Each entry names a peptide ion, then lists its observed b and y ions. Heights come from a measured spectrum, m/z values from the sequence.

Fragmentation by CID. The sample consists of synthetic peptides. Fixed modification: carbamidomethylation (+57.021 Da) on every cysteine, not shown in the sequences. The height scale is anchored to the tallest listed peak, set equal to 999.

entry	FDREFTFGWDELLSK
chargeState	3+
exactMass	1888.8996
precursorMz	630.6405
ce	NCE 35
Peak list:
	210.106	1 b3++
	234.145	130 y2+
	263.103	9 b2+
	274.627	1 b4++
	295.181	169 y5++
	347.229	126 y3+
	348.161	23 b5++
	352.695	12 y6++
	398.685	65 b6++
	419.204	60 b3+
	445.735	316 y7++
	460.313	100 y4+
	472.219	234 b7++
	474.245	196 y8++
	500.730	136 b8++
	547.779	357 y9++
	548.246	404 b4+
	589.356	279 y5+
	593.769	315 b9++
	598.303	127 y10++
	651.283	221 b10++
	671.838	7 y11++
	695.315	163 b5+
	704.383	999 y6+
	715.804	77 b11++
	736.359	31 y12++
	772.346	192 b12++
	796.362	384 b6+
	814.409	98 y13++
	828.888	345 b13++
	871.923	14 y14++
	872.404	185 b14++
	890.462	491 y7+
	943.431	348 b7+
	947.483	732 y8+
	1000.452	228 b8+
	1094.552	92 y9+
	1186.532	14 b9+
	1195.599	8 y10+
	1301.559	2 b10+
	1430.601	2 b11+
	1471.710	3 y12+
	1543.685	2 b12+
$$$$

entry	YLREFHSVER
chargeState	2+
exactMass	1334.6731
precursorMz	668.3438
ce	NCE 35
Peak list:
	277.155	78 b2+
	304.162	58 y2+
	314.164	26 y5++
	355.187	20 b5++
	387.698	42 y6++
	403.230	85 y3+
	423.716	113 b6++
	433.256	221 b3+
	452.220	42 y7++
	467.233	329 b7++
	490.262	294 y4+
	516.767	72 b8++
	530.270	197 y8++
	562.298	250 b4+
	581.288	350 b9++
	586.812	144 y9++
	627.321	502 y5+
	709.367	121 b5+
	774.389	598 y6+
	846.426	285 b6+
	903.432	678 y7+
	933.458	127 b7+
	1032.526	225 b8+
	1059.533	17 y8+
	1161.569	999 b9+
	1172.617	2 y9+
$$$$

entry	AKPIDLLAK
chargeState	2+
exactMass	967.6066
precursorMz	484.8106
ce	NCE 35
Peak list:
	147.113	2 y1+
	200.139	266 b2+
	218.150	4 y2+
	263.155	1 b5++
	280.176	4 y5++
	297.192	2 b3+
	319.697	1 b6++
	331.234	3 y3+
	336.718	1 y6++
	376.239	1 b7++
	385.245	213 y7++
	410.276	3 b4+
	444.318	48 y4+
	449.292	20 y8++
	525.303	36 b5+
	559.345	18 y5+
	638.387	3 b6+
	672.429	19 y6+
	751.471	12 b7+
	769.482	999 y7+
	822.508	13 b8+
	897.577	1 y8+
$$$$

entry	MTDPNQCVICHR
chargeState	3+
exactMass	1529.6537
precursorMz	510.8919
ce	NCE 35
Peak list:
	175.119	15 y1+
	233.095	120 b2+
	236.608	9 y3++
	293.150	6 y4++
	312.178	11 y2+
	342.684	16 y5++
	348.122	44 b3+
	422.699	6 y6++
	445.175	3 b4+
	472.209	24 y3+
	543.750	32 y8++
	559.218	6 b5+
	585.293	48 y4+
	592.277	523 y9++
	649.790	999 y10++
	684.361	11 y5+
	687.277	5 b6+
	700.314	891 y11++
	844.392	3 y6+
	847.307	11 b7+
	946.376	9 b8+
	972.450	2 y7+
$$$$

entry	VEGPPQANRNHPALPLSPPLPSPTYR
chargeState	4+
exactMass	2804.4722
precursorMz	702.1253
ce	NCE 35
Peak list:
	229.118	2 b2+
	268.645	6 y4++
	286.140	1 b3+
	312.161	2 y5++
	338.182	2 y2+
	360.687	125 y6++
	383.193	3 b4+
	417.229	3 y7++
	433.218	2 b12+++
	439.230	6 y3+
	465.756	19 y8++
	475.246	1 b9++
	480.245	5 b5+
	494.592	2 b14+++
	514.282	605 y9++
	526.943	4 b15+++
	532.268	6 b10++
	536.283	46 y4+
	557.798	69 y10++
	564.637	5 b16+++
	581.658	8 y16+++
	593.648	22 b17+++
	600.797	4 b11++
	608.304	11 b6+
	614.340	16 y11++
	623.315	19 y5+
	625.999	185 b18+++
	649.323	17 b12++
	679.341	25 b7+
	696.045	8 b20+++
	709.720	2 y19+++
	719.409	3 y13++
	720.367	324 y6+
	728.396	22 b21+++
	733.399	10 y20+++
	741.384	16 b14++
	754.927	6 y14++
	757.406	15 b22+++
	776.085	6 y21+++
	789.757	8 b23+++
	793.384	6 b8+
	803.454	15 y15++
	823.440	15 b24+++
	833.452	26 y7+
	846.452	133 b16++
	859.794	11 y24+++
	889.968	999 b17++
	902.809	11 y25+++
	930.504	96 y8+
	938.495	24 b18++
	949.485	4 b9+
	987.021	3 b19++
	1027.557	8 y9+
	1043.563	218 b20++
	1063.528	1 b10+
	1099.595	1 y20++
	1114.589	1 y10+
	1135.606	2 b22++
	1163.624	1 y21++
	1200.587	4 b11+
	1227.673	1 y11+
	1234.656	1 b24++
	1316.188	1 b25++
	1481.761	1 b14+
$$$$

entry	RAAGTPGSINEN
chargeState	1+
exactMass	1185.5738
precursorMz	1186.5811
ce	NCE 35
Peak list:
	356.204	6 b4+
	376.146	1 y3+
	457.252	35 b5+
	554.305	16 b6+
	576.262	4 y5+
	611.326	24 b7+
	698.358	35 b8+
	730.337	123 y7+
	811.442	34 b9+
	831.384	14 y8+
	888.406	2 y9+
	925.485	125 b10+
	959.443	36 y10+
	1030.480	28 y11+
	1054.528	999 b11+
$$$$

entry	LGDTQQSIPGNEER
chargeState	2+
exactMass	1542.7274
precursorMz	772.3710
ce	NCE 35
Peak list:
	286.140	4 b3+
	304.162	11 y2+
	387.187	6 b4+
	433.204	7 y3+
	451.222	2 y8++
	515.246	17 b5+
	515.252	17 y9++
	547.247	4 y4+
	579.281	3 y10++
	604.269	24 y5+
	629.805	9 y11++
	643.305	33 b6+
	687.318	1 y12++
	701.321	999 y6+
	730.337	24 b7+
	814.405	50 y7+
	843.421	295 b8+
	901.437	79 y8+
	940.473	6 b9+
	997.495	2 b10+
	1029.496	44 y9+
	1111.538	6 b11+
	1157.555	10 y10+
	1240.580	8 b12+
	1258.602	2 y11+
	1369.623	10 b13+
	1373.629	1 y12+
$$$$

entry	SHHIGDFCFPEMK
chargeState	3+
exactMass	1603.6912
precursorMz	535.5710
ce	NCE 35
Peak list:
	204.102	3 y3++
	225.098	41 b2+
	252.628	115 y4++
	266.635	48 b5++
	278.153	338 y2+
	324.148	278 b6++
	326.162	107 y5++
	362.157	75 b3+
	397.683	285 b7++
	406.177	367 y6++
	407.196	112 y3+
	475.241	143 b4+
	477.698	999 b8++
	479.712	303 y7++
	504.249	895 y4+
	532.263	5 b5+
	551.232	597 b9++
	565.736	81 y9++
	599.759	152 b10++
	622.278	92 y10++
	647.290	236 b6+
	651.317	680 y5+
	664.280	661 b11++
	690.807	99 y11++
	759.337	119 y12++
	794.358	247 b7+
	811.348	362 y6+
	954.389	87 b8+
	958.416	98 y7+
	1073.443	7 y8+
	1101.457	88 b9+
	1130.464	8 y9+
	1243.549	7 y10+
$$$$

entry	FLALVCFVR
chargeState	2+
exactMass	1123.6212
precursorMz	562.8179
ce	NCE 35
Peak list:
	175.119	49 y1+
	261.160	324 b2+
	274.187	49 y2+
	291.147	2 y4++
	332.197	312 b3+
	340.681	17 y5++
	397.223	50 y6++
	421.256	91 y3+
	432.742	71 y7++
	445.281	252 b4+
	489.284	21 y8++
	544.349	621 b5+
	581.286	558 y4+
	680.355	642 y5+
	704.380	52 b6+
	793.439	319 y6+
	851.448	49 b7+
	864.476	999 y7+
	950.517	101 b8+
	977.560	10 y8+
$$$$

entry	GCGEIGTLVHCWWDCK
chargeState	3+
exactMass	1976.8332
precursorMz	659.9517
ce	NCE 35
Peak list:
	218.059	36 b2+
	275.081	10 b3+
	307.143	23 y2+
	397.668	3 y5++
	404.123	40 b4+
	422.170	4 y3+
	477.683	2 y6++
	517.208	55 b5+
	546.213	38 y7++
	574.229	14 b6+
	595.747	27 y8++
	608.250	12 y4+
	652.289	23 y9++
	675.277	3 b7+
	685.803	5 b12++
	702.813	40 y10++
	731.324	420 y11++
	778.842	17 b13++
	787.866	328 y12++
	788.361	328 b8+
	794.329	5 y5+
	836.356	40 b14++
	852.387	70 y13++
	880.898	999 y14++
	887.429	8 b9+
	916.371	3 b15++
	954.360	3 y6+
	960.913	1 y15++
	1024.488	3 b10+
	1091.419	4 y7+
	1190.487	3 y8+
	1303.571	1 y9+
	1461.640	1 y11+
$$$$